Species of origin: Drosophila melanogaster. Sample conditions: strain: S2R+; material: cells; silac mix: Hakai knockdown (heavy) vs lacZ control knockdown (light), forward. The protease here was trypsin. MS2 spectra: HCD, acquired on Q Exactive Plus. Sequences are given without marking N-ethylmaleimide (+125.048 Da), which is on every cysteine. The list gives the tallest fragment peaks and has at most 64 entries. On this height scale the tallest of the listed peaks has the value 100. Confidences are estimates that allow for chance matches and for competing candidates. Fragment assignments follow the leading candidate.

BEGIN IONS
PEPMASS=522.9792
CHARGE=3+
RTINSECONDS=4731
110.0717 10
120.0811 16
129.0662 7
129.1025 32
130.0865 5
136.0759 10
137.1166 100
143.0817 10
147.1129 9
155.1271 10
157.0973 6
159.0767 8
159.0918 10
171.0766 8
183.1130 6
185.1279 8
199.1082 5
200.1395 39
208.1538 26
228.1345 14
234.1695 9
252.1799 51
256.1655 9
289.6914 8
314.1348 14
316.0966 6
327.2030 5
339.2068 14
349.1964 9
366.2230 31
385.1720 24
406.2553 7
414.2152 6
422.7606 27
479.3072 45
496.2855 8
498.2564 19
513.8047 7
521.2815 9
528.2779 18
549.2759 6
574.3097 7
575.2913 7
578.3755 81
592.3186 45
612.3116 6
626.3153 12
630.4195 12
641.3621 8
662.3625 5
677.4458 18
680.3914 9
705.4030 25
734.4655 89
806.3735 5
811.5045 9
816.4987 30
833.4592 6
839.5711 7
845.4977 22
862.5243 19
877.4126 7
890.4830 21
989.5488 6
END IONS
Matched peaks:
m/z 129.1025: GV-28 internal
m/z 137.1166: y1-18
m/z 155.1271: y1
m/z 157.0973: GV internal
m/z 185.1279: AL internal
m/z 199.1082: PT internal
m/z 200.1395: LN-28 internal
m/z 208.1538: b2
m/z 228.1345: LN internal
m/z 234.1695: y2-18
m/z 252.1799: y2
m/z 256.1655: GVV internal
m/z 289.6914: y5^2
m/z 314.1348: PTD internal
m/z 327.2030: VLN internal
m/z 349.1964: y3-17
m/z 366.2230: y3
m/z 385.1720: PTDA internal
m/z 406.2553: b4
m/z 479.3072: y4
m/z 498.2564: PTDAL internal
m/z 521.2815: b5
m/z 574.3097: b6-18
m/z 575.2913: b6-17
m/z 578.3755: y5
m/z 592.3186: b6
m/z 626.3153: PTDALQ internal
m/z 677.4458: y6
m/z 680.3914: y13^2
m/z 705.4030: b7
m/z 734.4655: y7
m/z 833.4592: b8
m/z 845.4977: y8-17
m/z 862.5243: y8
m/z 890.4830: b9
m/z 989.5488: b10
Putative IDs:
1. AK[+8.0142]PTDALQGVVLNPK[+8.0142] 99%
Mods: a heavy SILAC label on K2 and a heavy SILAC label on K15
Molecular formula: C57[13C]12H119N15[15N]4O21
Explained intensity: 75%
Bond coverage: 12 of 14
Protein's organism: Drosophila melanogaster
Observed mass: 1565.916 Da